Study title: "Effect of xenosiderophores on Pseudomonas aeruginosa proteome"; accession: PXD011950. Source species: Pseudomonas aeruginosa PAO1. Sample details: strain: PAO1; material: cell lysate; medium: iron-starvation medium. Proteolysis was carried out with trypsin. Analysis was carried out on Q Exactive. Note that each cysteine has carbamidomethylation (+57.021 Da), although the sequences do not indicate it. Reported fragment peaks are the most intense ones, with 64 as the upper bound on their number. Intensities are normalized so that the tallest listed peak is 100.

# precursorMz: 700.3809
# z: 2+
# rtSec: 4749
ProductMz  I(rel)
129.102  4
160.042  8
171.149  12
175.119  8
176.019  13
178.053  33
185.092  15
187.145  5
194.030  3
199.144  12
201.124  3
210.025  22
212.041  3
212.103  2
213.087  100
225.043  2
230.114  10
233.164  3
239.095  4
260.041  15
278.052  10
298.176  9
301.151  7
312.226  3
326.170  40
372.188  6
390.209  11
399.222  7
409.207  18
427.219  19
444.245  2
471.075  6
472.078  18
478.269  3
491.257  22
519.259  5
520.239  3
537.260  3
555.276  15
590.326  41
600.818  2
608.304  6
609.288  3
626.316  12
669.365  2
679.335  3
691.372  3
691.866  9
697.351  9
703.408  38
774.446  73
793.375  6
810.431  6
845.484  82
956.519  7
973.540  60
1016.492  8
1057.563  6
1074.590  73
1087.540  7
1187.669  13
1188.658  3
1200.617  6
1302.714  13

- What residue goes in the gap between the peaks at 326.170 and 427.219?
  The distance between the peaks is 101.049, which fits the residue mass of threonine (T), 101.048.

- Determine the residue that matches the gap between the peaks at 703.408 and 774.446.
  The observed gap, 71.038, agrees with the residue mass of alanine (A), 71.037.

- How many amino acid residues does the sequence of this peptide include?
  14 residues in total.

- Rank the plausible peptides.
  PDITQAAIVTGASR - very high

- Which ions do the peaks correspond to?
    175.119 y1
  185.092 a2
  201.124 VT internal
  212.103 TQ-H2O internal
  213.087 b2
  230.114 TQ internal
  298.176 a3
  301.151 TQA internal
  326.170 b3
  372.188 TQAA internal
  390.209 y4
  399.222 a4
  409.207 b4-H2O
  427.219 b4
  478.269 y10-H2O(2+)
  491.257 y5
  555.276 b5
  590.326 y6
  608.304 b6-H2O
  609.288 b6-NH3
  626.316 b6
  679.335 b7-H2O
  691.372 precursor-H2O(2+)
  691.866 precursor-NH3(2+)
  697.351 b7
  703.408 y7
  774.446 y8
  810.431 b8
  845.484 y9
  956.519 y10-NH3
  973.540 y10
  1057.563 y11-NH3
  1074.590 y11
  1187.669 y12

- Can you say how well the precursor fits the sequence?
  The theoretical m/z is 700.3806, which gives an error of +0.4 ppm.